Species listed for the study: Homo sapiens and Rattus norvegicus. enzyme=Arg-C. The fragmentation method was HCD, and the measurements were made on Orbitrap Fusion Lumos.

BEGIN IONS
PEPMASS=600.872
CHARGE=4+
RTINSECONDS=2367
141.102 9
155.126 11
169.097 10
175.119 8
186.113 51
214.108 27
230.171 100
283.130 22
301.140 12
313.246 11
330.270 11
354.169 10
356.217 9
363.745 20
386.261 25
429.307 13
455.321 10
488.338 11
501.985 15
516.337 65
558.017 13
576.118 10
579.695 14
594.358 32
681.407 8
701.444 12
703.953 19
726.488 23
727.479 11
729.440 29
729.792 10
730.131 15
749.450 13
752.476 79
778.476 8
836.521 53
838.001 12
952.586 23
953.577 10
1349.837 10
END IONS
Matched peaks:
175.119,y1
726.488,y4
363.745,y4^2
952.586,y6
703.953,y8^2
752.476,y9^2
501.985,y9^3
836.521,y11^2
558.017,y11^3
729.440,b4
838.001,b11^2
356.217,b4-H2O^2
701.444,a4
230.171,whole tag
Suggested sequence: [TMT6plex]-LSAK[Succinyl]PAPPK[TMT6plex]PEPK[TMT6plex]PR (prob. 35%); else something else (prob. 65%)